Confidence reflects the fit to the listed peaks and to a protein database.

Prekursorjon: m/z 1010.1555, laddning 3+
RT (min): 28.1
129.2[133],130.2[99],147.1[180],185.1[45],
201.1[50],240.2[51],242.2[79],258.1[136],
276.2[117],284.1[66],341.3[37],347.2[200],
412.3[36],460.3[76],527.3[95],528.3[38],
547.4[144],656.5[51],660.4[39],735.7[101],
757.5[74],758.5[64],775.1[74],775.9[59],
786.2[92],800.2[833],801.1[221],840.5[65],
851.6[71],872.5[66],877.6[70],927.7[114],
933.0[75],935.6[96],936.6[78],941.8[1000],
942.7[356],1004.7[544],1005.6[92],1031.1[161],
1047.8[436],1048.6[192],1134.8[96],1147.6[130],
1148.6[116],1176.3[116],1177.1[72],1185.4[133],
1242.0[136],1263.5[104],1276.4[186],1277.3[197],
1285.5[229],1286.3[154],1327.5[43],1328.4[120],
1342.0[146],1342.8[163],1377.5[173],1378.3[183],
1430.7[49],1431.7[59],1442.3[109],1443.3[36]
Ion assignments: b18++ at 941.8; b15++ at 800.2; b20++ at 1047.8; b25++ at 1285.5; y3+ at 347.2; y26-H2O++ at 1378.3; y1+ at 147.1; b27++ at 1377.5; b26++ at 1342.0; y5+ at 547.4; y2-H2O+ at 258.1; b24++ at 1242.0; b23++ at 1185.4; y11+ at 1147.6; y2+ at 276.2; b23-H2O++ at 1176.3; y11+ M+1 at 1148.6; b14++ at 735.7; y9+ at 935.6; b22++ at 1134.8; b5+ at 527.3; y4+ at 460.3; b8+ at 840.5; b12++ at 656.5; y14+ at 1430.7; b2+ at 185.1; y6+ at 660.4; b5+ M+1 at 528.3; b4+ at 412.3
Best match: ALARDQANEGRESAEPGEPDSSTLSLAEK
Est. probability: 99%
Not ruled out: -
Precursor error: +2.2 ppm | Bond coverage: 16 of 28 | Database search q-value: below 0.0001 | Observed mass: 3027.445 Da | Stretches of unproven order: A1-L2, A3-R4, Q6-N8, E9-E12, S13-A14, P16-E18, P19-D20

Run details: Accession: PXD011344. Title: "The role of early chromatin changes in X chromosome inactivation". Material from Mus musculus was analysed. Conditions of this sample: strain: TX1072 female embryonic stem cell line or derived clone; material: embryonic stem cell nuclear extract; extract: anti-FLAG immunoprecipitation, on-bead digest. The enzyme used for digestion was trypsin. MS2 spectra: HCD, acquired on Orbitrap Fusion. The fragment scans are low resolution (about ±0.5 m/z).